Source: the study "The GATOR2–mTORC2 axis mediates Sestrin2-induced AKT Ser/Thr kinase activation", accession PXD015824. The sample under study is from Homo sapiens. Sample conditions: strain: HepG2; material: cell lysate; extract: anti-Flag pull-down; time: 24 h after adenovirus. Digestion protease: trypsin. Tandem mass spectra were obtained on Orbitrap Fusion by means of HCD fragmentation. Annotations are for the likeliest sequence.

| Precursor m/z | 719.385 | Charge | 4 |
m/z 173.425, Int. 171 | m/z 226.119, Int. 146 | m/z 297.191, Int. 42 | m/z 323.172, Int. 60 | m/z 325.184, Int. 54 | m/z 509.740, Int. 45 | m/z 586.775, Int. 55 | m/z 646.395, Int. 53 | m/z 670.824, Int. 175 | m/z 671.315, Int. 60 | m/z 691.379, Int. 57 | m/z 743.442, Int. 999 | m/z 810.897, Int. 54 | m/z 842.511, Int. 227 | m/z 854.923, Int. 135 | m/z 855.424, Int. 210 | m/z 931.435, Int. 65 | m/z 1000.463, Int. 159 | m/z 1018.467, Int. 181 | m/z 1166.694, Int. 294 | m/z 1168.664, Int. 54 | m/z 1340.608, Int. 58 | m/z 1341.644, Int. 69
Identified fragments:
internal GPA: 226.119
internal PGPA: 323.172
b(10)++: 509.740
b(12)++: 586.775
y(6): 646.395
b(14)++: 670.824
y(7): 743.442
b(17)-NH3++: 810.897
y(8): 842.511
b(18)++: 854.923
b(18)++ iso1: 855.424
b(9): 931.435
b(10)-H2O: 1000.463
b(10): 1018.467
y(12): 1166.694
b(14): 1340.608
Top candidate: HLHSGQEAASPGPAPSLAPGAVVPTSVIAR
Assignment confidence: 90%
Theoretical neutral mass: 2873.5148 Da; Matched intensity: 85%; Bond coverage: 8 of 29; Protein: Tight junction-associated protein 1 (TJAP1, Q5JTD0); Taxon: Homo sapiens; Precursor neutral mass: 2873.511 Da